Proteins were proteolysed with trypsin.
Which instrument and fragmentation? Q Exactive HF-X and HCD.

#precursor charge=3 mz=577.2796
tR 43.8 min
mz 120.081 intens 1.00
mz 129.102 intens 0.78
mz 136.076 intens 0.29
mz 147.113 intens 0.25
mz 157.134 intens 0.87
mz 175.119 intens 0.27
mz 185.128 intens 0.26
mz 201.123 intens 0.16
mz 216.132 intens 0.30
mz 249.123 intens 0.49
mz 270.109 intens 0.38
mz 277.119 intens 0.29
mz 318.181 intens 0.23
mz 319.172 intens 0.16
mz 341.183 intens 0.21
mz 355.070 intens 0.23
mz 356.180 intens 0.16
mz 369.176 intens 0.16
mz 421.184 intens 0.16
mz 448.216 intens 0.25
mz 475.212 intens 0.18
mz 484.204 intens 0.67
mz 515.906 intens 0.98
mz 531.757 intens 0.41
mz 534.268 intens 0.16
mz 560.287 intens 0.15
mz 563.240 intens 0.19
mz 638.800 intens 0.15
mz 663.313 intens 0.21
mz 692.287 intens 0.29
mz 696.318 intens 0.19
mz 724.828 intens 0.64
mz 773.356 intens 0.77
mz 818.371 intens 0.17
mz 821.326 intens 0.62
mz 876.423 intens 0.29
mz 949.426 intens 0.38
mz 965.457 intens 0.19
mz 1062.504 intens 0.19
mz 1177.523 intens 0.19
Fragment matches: 175.119 = y1 | 319.172 = y3 | 448.216 = y4 | 563.240 = y5 | 692.287 = y6 | 821.326 = y7 | 949.426 = y8 | 475.212 = y8²⁺ | 1062.504 = y9 | 531.757 = y9²⁺ | 1177.523 = y10 | 638.800 = y11²⁺ | 696.318 = y12²⁺ | 724.828 = y13²⁺ | 773.356 = y14²⁺ | 515.906 = y14³⁺ | 185.128 = b2 | 157.134 = a2 | 270.109 = int. PGD | 369.176 = int. PGDV | 484.204 = int. PGDVD
Putative IDs:
1) AIPGDVDIKEEDESGR, 0.99
Modified residues: none
Theoretical neutral mass: 1728.8166 Da
Error: +0.2 ppm
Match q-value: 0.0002
Precursor neutral mass: 1728.817 Da